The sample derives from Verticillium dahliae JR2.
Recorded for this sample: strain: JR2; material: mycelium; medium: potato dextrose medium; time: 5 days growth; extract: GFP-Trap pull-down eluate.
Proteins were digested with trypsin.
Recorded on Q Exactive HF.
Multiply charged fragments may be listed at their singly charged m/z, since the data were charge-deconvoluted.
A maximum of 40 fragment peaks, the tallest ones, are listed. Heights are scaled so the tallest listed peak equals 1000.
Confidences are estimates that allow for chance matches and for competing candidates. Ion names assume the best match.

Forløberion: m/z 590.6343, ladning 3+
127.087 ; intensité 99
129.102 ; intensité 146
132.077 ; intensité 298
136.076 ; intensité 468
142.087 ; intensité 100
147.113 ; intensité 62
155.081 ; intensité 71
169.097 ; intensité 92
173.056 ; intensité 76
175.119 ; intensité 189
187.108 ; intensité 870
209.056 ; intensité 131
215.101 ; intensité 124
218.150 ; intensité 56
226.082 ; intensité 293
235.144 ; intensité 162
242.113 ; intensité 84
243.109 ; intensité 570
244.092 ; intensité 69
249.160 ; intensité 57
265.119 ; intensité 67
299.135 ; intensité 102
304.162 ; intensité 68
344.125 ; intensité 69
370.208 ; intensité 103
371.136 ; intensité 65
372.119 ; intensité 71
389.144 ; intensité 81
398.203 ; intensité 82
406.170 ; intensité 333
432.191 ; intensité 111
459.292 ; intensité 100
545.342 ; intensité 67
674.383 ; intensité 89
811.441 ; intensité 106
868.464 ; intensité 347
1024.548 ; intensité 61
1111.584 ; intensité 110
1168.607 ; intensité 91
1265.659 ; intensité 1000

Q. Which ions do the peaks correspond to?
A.
m/z 127.087: int PG-CO
m/z 136.076: immonium Y
m/z 155.081: int PG
m/z 175.119: y1
m/z 226.082: b2-NH3
m/z 242.113: int PGS
m/z 243.109: b2
m/z 299.135: int PGSG
m/z 304.162: y2
m/z 389.144: b3-NH3
m/z 398.203: int PGSGV
m/z 406.170: b3
m/z 545.342: y4
m/z 674.383: y5
m/z 811.441: y6
m/z 868.464: y7
m/z 1024.548: y9
m/z 1111.584: y10
m/z 1168.607: y11
m/z 1265.659: y12

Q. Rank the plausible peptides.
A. NQYVPGSGVGHELKER, probability 99%